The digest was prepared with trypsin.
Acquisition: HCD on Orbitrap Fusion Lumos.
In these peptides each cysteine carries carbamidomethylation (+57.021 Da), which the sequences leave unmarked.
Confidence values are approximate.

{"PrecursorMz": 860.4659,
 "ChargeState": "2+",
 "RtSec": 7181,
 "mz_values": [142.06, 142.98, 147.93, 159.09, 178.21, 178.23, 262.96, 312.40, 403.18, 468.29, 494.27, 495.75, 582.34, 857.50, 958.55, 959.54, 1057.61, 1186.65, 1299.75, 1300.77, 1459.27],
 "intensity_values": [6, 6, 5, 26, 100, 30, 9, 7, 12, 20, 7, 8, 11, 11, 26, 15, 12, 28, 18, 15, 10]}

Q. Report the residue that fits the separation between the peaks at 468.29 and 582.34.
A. Spacing 114.05 -> asparagine (N), residue mass 114.04.

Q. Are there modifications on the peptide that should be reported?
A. No, nothing to report.

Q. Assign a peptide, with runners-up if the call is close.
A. FSWIEVTFKNPPVR, probability 99%

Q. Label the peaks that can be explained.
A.
m/z 159.09: immonium W
m/z 403.18: b3-H2O
m/z 468.29: y4
m/z 582.34: y5
m/z 857.50: y7
m/z 958.55: y8
m/z 1057.61: y9
m/z 1186.65: y10
m/z 1299.75: y11

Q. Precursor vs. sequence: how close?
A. The calculated m/z is 860.4645, so the error is +1.6 ppm.

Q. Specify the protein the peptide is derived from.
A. Inter-alpha-trypsin inhibitor heavy chain 4 (ITIH4, F7GAG4), residues 791 to 804; the same sequence is also encoded elsewhere (other genes: 1).